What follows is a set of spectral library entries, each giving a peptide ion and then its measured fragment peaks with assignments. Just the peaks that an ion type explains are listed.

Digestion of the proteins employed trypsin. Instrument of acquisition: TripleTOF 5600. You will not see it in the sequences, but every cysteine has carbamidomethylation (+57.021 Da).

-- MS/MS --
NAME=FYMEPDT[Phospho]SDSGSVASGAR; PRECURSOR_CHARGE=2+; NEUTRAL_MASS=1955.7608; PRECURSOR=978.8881
# m/z,Height,Ion
104.052,2,imm. M
120.079,8,imm. F
136.077,4,imm. Y
175.122,6,y1
283.149,24,a2
311.139,53,b2
373.183,3,y4-NH3
390.206,18,y4
394.100,6,int. PDT[Phospho]
424.162,7,b3-H2O
442.184,26,b3
461.255,21,y5
543.226,14,a4
560.322,6,y6
571.219,38,b4
644.795,27,y14-H3PO4^2
647.344,9,y7
684.772,6,y14-H2O^2
704.373,13,y8
758.307,8,y15^2
774.837,5,y16-H3PO4^2
783.297,5,b6
791.391,23,y9
906.422,19,y10
969.901,11,prec-H2O^2
993.447,17,y11
1076.481,10,y12-H3PO4
1166.361,5,b9
1174.470,4,y12
1288.571,36,y14-H3PO4
1386.561,100,y14
1417.636,7,y15-H3PO4
1496.527,5,b13
1497.595,3,y15-H2O
1515.591,7,y15
1646.635,6,y16
Estimated probability: 0.90
Close rivals: FYMEPDTS[Phospho]DSGSVASGAR (confidence 0.05)